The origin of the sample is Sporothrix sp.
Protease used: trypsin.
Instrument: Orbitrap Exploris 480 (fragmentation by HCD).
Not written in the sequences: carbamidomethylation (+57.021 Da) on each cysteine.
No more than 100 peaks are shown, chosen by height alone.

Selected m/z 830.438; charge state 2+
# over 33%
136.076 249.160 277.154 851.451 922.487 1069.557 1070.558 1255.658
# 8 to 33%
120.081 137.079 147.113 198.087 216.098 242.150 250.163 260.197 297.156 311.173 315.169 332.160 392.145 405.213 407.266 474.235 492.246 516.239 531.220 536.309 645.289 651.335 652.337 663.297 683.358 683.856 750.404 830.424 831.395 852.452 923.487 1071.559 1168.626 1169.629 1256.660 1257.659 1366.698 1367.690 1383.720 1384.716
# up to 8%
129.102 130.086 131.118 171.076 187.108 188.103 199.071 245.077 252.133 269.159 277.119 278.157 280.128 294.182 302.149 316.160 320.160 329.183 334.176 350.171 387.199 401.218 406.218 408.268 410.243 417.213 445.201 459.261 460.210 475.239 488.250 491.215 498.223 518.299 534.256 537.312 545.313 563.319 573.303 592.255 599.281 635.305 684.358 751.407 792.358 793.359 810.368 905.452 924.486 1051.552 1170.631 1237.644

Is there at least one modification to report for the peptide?
Negative.

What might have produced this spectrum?
YLQSVFATIDEFVK
Est. probability: 0.99
Runners-up: -

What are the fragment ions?
* 120.081 = imm. F
* 129.102 = y1-H2O
* 130.086 = y1-NH3
* 136.076 = imm. Y
* 137.079 = imm. Y isotope
* 147.113 = y1
* 187.108 = int(SV)
* 188.103 = int(QS-CO)
* 198.087 = int(QS-H2O)
* 216.098 = int(QS)
* 242.150 = int(LQ)
* 245.077 = int(DE)
* 249.160 = a2
* 250.163 = a2 isotope
* 277.119 = int(EF)
* 277.154 = b2
* 278.157 = b2 isotope
* 297.156 = int(QSV-H2O)
* 302.149 = int(FAT-H2O)
* 311.173 = int(LQS-H2O)
* 315.169 = int(QSV)
* 320.160 = int(FAT)
* 329.183 = int(LQS)
* 334.176 = int(SVF)
* 387.199 = b3-H2O
* 392.145 = int(DEF)
* 405.213 = b3
* 406.218 = b3 isotope
* 474.235 = b4-H2O
* 475.239 = b4-H2O isotope
* 491.215 = int(DEFV)
* 492.246 = b4
* 573.303 = b5-H2O
* 683.358 = y12-H2O^2
* 683.856 = y12-H2O^2 isotope
* 684.358 = y12-H2O^2 2nd isotope
* 750.404 = y6
* 751.407 = y6 isotope
* 851.451 = y7
* 852.452 = y7 isotope
* 922.487 = y8
* 923.487 = y8 isotope
* 924.486 = y8 2nd isotope
* 1051.552 = y9-H2O
* 1069.557 = y9
* 1070.558 = y9 isotope
* 1071.559 = y9 2nd isotope
* 1168.626 = y10
* 1169.629 = y10 isotope
* 1170.631 = y10 2nd isotope
* 1237.644 = y11-H2O
* 1255.658 = y11
* 1256.660 = y11 isotope
* 1257.659 = y11 2nd isotope
* 1366.698 = y12-NH3
* 1367.690 = y12-NH3 isotope
* 1383.720 = y12
* 1384.716 = y12 isotope

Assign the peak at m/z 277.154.
The signal at m/z 277.154 is annotated b2: the first 2 residues (YL), charge 1+.

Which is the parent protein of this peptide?
1,3-beta-glucanosyltransferase (GAS5, A0ABP0BGY6, Sporothrix eucalyptigena), residues 142 to 155.

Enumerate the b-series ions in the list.
b2, b3 and b4.

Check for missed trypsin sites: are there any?
No missed sites.